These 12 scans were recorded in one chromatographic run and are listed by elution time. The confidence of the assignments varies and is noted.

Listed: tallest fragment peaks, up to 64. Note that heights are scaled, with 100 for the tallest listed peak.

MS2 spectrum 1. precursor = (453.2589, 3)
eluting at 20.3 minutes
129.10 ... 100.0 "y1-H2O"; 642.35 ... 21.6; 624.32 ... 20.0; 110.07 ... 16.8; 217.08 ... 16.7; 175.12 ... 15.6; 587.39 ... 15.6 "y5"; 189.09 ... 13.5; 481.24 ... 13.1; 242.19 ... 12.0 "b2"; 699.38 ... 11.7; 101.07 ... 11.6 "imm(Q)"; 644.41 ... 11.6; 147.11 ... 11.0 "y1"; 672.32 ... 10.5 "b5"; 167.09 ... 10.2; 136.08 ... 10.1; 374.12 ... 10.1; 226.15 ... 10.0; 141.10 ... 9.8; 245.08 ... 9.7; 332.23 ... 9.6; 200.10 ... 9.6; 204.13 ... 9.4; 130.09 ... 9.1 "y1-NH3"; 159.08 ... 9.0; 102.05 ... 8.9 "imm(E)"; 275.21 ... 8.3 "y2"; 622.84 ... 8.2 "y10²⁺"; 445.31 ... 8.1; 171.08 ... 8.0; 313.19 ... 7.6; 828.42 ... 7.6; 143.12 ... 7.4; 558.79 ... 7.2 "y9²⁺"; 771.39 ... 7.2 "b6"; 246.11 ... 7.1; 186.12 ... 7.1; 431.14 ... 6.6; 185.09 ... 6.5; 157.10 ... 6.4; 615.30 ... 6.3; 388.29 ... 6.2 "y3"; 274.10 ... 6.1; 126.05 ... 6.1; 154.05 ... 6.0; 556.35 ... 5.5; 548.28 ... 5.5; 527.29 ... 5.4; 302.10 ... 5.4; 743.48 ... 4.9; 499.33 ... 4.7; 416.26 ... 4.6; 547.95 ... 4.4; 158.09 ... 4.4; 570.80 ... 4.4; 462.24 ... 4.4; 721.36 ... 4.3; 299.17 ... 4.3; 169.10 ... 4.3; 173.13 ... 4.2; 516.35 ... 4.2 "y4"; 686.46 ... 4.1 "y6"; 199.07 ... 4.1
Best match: LKD(+57.02)EEVAQLKK [25%] / LKDEE(+57.02)VAQLKK [25%] / LKDE(+57.02)EVAQLKK [25%] / anything else [25%]

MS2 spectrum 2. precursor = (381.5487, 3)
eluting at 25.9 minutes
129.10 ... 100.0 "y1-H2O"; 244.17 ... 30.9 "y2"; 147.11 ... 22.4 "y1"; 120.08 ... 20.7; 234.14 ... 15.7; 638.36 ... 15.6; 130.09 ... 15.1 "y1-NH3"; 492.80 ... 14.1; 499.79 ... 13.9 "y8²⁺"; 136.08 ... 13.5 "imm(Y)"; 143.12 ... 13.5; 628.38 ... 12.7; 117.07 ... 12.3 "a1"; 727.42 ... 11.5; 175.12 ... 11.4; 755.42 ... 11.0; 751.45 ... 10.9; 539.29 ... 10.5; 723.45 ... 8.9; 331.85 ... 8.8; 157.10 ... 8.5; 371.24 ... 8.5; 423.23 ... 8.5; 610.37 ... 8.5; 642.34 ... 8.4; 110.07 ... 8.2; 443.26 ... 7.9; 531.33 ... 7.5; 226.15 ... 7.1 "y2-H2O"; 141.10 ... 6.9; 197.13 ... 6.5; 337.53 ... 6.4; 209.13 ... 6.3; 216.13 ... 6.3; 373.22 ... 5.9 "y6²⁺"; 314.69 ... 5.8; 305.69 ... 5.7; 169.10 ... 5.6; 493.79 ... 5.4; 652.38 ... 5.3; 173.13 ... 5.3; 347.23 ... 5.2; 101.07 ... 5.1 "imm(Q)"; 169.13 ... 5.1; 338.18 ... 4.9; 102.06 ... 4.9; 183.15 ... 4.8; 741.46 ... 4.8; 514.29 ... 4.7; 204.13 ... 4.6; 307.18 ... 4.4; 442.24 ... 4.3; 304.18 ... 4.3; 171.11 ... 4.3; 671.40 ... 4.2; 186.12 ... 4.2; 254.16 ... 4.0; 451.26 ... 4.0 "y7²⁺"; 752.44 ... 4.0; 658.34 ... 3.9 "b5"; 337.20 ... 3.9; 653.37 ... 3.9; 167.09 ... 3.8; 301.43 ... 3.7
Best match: (+57.02)-SPRPYQLPK [85%] / anything else [15%]
PTMs: carbamidomethylation on the N-terminus
Chemical formula: C52H83N15O14
Matched intensity: 38%
Order not shown by the fragments: P4-Y5, Q6-L7

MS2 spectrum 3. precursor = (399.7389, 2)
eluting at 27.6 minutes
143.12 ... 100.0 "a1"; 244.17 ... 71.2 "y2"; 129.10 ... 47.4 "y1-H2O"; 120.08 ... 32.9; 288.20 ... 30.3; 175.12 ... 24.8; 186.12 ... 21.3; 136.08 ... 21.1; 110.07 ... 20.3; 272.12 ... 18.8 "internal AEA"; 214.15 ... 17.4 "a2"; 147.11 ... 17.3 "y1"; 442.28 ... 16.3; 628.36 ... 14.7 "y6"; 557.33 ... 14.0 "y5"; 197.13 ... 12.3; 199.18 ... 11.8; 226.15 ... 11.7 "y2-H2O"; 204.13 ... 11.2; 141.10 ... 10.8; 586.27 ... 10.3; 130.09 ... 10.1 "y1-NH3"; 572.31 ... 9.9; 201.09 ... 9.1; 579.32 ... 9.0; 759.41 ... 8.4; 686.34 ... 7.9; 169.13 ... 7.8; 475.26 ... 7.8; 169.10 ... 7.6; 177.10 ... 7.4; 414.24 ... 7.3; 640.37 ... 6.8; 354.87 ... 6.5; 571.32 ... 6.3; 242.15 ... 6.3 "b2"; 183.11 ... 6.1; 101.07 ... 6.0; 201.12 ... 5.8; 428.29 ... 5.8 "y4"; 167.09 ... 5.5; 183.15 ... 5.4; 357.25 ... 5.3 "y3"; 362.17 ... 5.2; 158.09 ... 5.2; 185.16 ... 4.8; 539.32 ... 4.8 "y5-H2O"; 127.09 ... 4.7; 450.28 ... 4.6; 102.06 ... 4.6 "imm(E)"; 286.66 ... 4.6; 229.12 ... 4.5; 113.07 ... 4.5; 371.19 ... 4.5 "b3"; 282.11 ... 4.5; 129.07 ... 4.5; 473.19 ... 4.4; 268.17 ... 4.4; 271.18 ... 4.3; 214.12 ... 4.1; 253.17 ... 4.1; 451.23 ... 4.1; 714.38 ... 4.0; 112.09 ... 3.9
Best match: (+57.02)-LAEALPK [85%] / anything else [15%]
PTMs: carbamidomethylation on the N-terminus
Chemical formula: C36H63N9O11
Matched intensity: 45%
Order not shown by the fragments: none

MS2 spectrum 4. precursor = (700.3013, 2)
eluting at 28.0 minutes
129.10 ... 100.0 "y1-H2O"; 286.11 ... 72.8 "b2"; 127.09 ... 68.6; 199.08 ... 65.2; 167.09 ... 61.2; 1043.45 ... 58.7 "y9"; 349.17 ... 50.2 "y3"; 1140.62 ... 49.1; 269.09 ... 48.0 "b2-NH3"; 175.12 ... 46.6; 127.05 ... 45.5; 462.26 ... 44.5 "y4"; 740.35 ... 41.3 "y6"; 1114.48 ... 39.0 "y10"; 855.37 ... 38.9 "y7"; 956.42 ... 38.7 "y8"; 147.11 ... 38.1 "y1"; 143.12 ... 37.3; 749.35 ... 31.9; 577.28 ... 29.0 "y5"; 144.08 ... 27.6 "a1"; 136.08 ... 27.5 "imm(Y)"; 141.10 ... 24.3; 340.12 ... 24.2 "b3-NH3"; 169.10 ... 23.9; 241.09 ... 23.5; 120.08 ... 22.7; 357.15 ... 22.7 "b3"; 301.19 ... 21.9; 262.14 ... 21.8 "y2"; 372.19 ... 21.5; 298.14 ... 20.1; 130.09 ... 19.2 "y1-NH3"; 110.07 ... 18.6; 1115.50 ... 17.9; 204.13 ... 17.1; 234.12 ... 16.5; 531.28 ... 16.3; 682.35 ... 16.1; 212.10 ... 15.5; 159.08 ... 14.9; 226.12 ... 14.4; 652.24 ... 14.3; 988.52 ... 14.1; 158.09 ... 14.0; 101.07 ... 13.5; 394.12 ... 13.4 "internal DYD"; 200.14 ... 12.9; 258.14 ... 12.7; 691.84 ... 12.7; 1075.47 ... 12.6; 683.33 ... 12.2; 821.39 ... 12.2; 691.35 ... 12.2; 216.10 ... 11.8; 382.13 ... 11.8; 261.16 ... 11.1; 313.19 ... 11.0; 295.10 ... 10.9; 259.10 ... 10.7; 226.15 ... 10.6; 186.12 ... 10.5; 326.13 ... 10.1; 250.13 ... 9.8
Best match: (+57.02)-NNASTDYDLSDK [60%] / anything else [40%]

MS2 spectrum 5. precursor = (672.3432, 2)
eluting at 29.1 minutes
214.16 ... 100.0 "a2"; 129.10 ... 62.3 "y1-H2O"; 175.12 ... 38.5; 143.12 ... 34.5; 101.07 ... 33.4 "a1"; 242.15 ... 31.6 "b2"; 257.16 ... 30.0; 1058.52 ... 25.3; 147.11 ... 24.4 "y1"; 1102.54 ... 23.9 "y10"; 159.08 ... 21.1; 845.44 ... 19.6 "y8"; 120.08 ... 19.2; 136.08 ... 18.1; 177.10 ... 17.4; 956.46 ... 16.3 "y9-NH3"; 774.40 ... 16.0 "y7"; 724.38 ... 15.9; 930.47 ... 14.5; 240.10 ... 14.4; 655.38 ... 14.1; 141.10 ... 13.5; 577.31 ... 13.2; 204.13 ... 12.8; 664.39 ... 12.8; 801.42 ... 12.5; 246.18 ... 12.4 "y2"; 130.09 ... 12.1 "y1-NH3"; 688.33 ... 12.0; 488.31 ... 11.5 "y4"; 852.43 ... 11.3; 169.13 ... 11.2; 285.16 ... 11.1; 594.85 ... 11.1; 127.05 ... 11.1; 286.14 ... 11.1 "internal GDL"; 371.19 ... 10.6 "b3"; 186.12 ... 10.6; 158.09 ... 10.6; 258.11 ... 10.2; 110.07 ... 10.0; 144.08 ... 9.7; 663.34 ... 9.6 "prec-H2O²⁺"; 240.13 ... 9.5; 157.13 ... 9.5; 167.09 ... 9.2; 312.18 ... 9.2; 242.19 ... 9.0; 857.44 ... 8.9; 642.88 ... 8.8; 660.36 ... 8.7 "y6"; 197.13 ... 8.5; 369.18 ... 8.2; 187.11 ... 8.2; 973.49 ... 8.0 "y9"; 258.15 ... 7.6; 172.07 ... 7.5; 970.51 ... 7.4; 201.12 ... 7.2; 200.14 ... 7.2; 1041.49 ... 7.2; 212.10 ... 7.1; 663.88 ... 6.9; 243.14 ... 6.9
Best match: (+57.02)-ALEQANGDLEVK [70%] / anything else [30%]

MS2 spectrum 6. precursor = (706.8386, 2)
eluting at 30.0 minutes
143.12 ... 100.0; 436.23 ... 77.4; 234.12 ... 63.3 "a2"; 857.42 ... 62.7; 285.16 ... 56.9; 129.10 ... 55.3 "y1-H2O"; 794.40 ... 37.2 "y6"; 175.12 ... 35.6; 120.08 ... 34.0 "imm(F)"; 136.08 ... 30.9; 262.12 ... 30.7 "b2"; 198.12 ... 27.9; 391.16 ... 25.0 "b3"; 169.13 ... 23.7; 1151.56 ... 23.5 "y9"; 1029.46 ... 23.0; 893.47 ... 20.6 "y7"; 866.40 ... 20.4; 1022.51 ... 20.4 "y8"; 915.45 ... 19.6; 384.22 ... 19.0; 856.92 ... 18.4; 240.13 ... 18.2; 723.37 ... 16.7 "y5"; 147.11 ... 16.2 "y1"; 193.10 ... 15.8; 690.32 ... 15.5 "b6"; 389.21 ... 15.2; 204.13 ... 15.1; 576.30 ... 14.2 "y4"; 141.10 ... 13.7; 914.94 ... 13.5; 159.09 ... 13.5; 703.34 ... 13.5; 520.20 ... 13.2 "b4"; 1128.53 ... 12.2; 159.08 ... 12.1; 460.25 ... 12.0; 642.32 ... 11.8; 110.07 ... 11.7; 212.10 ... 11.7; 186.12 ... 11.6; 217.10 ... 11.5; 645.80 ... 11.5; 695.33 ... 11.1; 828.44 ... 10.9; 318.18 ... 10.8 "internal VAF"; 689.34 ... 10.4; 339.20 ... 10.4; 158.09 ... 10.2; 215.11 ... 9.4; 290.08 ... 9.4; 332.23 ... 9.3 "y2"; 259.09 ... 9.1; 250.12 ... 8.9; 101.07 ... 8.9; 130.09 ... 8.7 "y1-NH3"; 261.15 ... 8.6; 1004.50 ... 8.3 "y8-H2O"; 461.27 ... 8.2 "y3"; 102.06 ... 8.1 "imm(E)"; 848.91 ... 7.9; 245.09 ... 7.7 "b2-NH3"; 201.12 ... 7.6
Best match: NFEEVAFDEK(+57.02)K [70%] / anything else [30%]

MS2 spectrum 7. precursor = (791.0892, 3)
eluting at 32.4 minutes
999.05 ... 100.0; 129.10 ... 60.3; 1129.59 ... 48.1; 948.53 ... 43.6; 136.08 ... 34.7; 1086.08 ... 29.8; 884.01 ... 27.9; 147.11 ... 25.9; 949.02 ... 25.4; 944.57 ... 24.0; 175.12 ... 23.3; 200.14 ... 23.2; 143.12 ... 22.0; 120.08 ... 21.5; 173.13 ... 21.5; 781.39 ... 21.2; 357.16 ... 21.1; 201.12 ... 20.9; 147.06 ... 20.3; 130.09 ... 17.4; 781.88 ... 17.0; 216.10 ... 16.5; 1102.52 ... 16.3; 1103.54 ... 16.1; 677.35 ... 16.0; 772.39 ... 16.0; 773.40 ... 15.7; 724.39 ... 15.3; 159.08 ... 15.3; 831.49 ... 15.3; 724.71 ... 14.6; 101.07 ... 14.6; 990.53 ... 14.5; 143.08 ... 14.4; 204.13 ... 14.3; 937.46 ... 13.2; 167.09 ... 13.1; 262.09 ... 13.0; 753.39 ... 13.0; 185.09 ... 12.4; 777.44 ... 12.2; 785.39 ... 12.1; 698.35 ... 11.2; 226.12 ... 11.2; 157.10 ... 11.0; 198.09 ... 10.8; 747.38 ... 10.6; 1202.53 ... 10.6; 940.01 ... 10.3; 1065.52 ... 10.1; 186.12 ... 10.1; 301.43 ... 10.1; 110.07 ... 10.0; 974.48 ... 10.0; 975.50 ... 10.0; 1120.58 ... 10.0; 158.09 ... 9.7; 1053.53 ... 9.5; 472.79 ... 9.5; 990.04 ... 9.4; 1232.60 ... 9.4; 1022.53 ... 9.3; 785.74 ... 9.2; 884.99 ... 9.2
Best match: unassigned

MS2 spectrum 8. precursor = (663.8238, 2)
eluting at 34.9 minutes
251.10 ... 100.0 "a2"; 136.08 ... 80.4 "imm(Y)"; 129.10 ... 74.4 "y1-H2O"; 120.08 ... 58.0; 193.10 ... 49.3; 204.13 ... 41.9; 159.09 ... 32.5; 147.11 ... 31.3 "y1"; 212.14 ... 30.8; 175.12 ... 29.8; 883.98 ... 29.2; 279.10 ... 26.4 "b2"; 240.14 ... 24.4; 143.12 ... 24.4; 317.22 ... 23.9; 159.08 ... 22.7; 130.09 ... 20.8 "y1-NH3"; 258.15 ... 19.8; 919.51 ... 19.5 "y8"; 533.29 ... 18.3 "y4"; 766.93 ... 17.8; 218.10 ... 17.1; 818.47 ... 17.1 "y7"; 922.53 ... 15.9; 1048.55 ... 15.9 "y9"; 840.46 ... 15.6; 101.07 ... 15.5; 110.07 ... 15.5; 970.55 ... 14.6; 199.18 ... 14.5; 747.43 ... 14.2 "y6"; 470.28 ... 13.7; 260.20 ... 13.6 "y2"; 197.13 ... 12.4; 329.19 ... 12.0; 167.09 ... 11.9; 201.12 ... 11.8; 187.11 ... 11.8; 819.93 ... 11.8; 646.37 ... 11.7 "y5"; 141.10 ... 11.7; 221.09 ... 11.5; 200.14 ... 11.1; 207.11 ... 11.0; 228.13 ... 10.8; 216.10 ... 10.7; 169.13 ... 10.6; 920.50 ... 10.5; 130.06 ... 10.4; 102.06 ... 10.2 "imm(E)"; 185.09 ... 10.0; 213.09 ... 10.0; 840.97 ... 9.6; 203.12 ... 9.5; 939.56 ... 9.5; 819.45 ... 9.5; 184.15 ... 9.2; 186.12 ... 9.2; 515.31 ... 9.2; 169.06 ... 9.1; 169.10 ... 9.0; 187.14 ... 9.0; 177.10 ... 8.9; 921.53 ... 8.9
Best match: DYETATLSE(+57.02)IK [70%] / anything else [30%]

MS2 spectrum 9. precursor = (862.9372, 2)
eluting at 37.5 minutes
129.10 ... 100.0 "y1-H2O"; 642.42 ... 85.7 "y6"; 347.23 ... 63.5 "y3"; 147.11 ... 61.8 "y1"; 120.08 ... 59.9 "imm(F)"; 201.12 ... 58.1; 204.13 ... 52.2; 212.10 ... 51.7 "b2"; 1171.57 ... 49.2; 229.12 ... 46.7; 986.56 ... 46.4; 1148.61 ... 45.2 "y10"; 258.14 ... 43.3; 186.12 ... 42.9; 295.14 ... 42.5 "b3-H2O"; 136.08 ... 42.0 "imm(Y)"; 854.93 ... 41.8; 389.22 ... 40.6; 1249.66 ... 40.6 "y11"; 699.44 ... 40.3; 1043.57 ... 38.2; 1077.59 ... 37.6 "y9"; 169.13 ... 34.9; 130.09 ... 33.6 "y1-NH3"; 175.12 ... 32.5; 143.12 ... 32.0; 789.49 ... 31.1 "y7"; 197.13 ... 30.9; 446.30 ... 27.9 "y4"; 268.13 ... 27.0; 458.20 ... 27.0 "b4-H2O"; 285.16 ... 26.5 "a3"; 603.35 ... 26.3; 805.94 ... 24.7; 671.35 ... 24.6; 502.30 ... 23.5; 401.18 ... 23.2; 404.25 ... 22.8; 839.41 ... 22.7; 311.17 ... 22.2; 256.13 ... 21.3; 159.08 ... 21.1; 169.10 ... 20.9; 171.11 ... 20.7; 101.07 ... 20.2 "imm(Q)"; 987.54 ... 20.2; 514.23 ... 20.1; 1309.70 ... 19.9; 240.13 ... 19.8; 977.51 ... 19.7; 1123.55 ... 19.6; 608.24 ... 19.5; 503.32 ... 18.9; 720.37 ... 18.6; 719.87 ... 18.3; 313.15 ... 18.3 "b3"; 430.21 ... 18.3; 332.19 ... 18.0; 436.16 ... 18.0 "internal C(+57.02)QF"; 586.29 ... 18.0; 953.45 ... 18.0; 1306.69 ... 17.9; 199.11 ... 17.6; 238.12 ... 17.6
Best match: (+57.02)-GPTYTAC(+57.02)QFPVVSLK [70%] / anything else [30%]

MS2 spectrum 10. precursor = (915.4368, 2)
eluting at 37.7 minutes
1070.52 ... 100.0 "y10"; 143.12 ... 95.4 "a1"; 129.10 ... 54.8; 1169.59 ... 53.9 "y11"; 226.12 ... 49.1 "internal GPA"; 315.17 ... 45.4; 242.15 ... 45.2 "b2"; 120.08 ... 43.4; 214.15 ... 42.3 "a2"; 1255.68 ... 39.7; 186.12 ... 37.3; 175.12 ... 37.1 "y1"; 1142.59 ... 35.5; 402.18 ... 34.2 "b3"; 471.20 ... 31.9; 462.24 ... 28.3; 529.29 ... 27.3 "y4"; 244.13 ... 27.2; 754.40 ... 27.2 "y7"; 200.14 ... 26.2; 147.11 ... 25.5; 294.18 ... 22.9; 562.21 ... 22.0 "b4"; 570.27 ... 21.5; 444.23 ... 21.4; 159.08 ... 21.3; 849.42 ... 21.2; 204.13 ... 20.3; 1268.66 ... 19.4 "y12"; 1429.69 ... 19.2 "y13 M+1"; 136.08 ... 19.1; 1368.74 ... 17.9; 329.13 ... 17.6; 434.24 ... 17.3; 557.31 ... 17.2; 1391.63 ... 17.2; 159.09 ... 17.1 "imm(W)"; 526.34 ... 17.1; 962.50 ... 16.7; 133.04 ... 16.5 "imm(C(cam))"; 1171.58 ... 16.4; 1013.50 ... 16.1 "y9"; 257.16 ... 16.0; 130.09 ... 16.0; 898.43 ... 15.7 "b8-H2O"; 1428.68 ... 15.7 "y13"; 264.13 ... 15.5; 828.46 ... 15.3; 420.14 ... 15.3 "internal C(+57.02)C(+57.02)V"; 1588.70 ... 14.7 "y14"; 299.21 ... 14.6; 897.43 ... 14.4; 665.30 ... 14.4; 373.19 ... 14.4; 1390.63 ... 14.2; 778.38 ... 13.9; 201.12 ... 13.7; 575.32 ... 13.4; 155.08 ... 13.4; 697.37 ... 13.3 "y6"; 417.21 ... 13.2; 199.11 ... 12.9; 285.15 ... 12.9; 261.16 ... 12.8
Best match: (+57.02)-LAC(+57.02)C(+57.02)VVGVC(+57.02)GPAPWAR [60%] / anything else [40%]

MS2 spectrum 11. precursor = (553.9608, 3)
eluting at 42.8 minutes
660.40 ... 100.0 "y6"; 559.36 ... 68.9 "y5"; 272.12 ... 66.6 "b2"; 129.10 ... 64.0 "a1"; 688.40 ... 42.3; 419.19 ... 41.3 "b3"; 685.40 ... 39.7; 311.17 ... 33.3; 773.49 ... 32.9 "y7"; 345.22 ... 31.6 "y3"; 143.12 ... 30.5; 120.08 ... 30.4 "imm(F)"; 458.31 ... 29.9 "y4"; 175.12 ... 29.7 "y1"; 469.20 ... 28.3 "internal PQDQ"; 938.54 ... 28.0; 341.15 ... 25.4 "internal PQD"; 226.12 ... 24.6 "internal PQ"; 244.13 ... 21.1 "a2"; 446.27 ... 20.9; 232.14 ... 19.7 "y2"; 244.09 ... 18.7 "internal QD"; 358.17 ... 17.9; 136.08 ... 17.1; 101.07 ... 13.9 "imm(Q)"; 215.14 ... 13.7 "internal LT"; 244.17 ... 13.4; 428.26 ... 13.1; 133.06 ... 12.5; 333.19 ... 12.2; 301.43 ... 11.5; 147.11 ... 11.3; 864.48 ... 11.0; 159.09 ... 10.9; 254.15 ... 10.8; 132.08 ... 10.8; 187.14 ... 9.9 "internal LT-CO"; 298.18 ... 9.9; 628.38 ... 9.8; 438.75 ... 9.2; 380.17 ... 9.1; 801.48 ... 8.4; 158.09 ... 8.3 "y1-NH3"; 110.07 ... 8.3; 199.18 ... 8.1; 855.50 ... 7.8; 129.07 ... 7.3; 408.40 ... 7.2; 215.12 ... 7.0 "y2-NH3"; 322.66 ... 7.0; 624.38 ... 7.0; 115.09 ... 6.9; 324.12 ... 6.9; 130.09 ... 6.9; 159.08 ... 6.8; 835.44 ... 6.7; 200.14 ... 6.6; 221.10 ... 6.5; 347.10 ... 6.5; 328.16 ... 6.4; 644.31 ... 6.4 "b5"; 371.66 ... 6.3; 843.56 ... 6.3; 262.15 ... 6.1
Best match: (+57.02)-VDFPQDQLTTLIGR [60%] / VD(+57.02)FPQDQLTTLIGR [10%] / anything else [30%]

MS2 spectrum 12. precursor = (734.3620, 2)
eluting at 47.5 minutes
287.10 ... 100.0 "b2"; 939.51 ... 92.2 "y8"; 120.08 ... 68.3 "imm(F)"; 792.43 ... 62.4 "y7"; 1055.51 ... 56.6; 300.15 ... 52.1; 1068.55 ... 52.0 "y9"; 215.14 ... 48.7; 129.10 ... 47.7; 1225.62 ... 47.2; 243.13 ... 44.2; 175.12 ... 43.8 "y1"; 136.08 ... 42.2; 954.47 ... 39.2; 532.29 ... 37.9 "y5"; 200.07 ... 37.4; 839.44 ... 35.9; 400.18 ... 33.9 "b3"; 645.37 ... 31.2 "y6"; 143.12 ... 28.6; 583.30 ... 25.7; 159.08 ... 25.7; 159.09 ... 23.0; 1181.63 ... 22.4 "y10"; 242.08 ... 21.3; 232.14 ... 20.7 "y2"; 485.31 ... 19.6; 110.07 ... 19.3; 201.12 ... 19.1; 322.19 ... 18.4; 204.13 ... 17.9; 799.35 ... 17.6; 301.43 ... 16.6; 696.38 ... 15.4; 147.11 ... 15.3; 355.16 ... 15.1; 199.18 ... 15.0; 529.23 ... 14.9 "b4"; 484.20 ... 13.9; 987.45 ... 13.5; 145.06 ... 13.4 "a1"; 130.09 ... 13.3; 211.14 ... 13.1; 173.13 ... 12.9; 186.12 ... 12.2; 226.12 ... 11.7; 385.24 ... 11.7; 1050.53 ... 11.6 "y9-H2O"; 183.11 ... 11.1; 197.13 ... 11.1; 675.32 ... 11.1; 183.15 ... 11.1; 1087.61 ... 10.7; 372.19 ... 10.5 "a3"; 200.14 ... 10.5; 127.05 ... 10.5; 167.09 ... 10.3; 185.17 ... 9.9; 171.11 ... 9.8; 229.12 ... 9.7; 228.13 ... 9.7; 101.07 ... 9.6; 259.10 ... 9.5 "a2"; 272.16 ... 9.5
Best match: (+57.02)-DNLEFFLSNVGR [55%] / D(+57.02)NLEFFLSNVGR [15%] / anything else [30%]

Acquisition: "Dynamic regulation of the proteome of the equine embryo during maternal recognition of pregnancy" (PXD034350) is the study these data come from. Species of origin: Equus caballus. The study examines how the proteome and transcriptome of the equine embryo change during maternal recognition of pregnancy. Embryos were collected by uterine flushing from mares on days 10 to 13 after ovulation, and proteins were compared mainly between small (≤5 mm) and large (≥7 mm) embryos. Sample conditions: material: embryo (conceptus). Proteins were subjected to digestion with trypsin. MS2 spectra: HCD, acquired on Q Exactive HF.